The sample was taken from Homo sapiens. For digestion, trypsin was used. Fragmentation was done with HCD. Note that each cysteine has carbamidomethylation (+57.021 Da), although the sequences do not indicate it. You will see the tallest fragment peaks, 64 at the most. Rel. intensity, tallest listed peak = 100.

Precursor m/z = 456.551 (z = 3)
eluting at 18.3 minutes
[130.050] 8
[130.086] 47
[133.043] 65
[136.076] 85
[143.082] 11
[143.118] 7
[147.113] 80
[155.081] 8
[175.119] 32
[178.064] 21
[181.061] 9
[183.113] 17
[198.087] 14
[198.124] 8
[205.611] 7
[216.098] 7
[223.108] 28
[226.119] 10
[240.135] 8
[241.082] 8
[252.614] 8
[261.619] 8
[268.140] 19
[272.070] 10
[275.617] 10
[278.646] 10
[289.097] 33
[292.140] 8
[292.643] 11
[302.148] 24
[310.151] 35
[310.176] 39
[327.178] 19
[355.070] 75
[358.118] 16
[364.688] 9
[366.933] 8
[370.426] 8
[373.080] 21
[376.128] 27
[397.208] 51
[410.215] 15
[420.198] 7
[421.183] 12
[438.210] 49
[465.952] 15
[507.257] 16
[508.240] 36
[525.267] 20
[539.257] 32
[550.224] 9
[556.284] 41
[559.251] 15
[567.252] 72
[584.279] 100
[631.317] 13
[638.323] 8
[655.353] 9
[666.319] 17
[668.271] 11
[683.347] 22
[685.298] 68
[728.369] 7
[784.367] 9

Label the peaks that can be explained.
y1 +K 147.11, y2 +Y 310.18, y3 +S 397.21, y4 +Q 525.27, y5 +C 685.30, y6 +V 784.37, b2 +[Acetyl]-QR 327.18, b4 +QE 584.28, b4 2+ 292.64, b5 +V 683.35, y1-NH3 130.09, y4-H2O 507.26, y4-NH3 508.24, y5-NH3 668.27, b2-NH3 310.15, b3-NH3 438.21, b4-NH3 567.25, b5-NH3 666.32, a1 143.08, a4 556.28, a5 655.35, int. QS-H2O 198.09, int. QS 216.10, int. CQ 289.10, int. CQS-H2O 358.12, int. CQS 376.13, imm. C(cam) 133.04, imm. Y 136.08

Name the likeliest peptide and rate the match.
[Acetyl]-QRQEVCQSYK 99%

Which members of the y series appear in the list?
y1, y2, y3, y4, y5 and y6.

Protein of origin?
Annexin A6 (ANXA6, P08133), residues 54 to 63.

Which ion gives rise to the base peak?
It is b4 at m/z 584.279: the first 4 residues (QRQE), charge 1+.

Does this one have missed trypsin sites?
1 (after R2).